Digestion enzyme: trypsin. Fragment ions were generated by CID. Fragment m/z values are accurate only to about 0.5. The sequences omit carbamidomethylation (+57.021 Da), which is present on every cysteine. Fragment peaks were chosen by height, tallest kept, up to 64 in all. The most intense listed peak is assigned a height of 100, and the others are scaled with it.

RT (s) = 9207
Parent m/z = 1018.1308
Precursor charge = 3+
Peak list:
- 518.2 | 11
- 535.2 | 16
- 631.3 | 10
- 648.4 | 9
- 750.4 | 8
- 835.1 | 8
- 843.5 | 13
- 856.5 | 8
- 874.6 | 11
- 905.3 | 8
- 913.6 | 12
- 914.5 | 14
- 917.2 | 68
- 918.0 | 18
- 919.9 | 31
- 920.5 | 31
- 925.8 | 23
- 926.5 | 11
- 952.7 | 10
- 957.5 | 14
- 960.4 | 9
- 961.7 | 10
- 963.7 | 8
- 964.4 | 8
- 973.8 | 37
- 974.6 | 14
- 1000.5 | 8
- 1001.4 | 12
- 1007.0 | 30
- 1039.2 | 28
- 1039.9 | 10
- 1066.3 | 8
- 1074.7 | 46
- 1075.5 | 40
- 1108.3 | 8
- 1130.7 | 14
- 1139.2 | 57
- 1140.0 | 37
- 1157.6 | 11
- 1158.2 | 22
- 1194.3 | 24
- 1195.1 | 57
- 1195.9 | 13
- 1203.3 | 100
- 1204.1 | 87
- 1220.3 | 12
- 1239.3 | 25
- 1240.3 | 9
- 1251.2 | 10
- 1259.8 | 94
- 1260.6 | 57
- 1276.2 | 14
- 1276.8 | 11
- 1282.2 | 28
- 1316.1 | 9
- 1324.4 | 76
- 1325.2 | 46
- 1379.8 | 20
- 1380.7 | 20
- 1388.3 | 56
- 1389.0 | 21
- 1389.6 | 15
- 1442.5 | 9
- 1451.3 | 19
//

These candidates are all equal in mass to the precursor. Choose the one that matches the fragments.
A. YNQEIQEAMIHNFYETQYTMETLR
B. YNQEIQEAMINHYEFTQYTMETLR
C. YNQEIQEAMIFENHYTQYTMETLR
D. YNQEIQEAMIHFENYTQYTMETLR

Candidate C.

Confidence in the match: confident
Peak identities: y4 at 518.2 | b4 at 535.2 | b5-NH3 or y5-H2O at 631.3 | b5 at 648.4 | y6 at 750.4 | y13++ at 843.5 | b14++ at 874.6 | b7 at 905.3 | y7 at 913.6 | y14++ at 917.2 | y15++ at 973.8 | y16++ at 1039.2 | y17++ at 1074.7 | y18++ at 1139.2 | y19++ at 1203.3 | y20++ at 1259.8 | y21++ at 1324.4 | y22++ at 1388.3 | y11 at 1442.5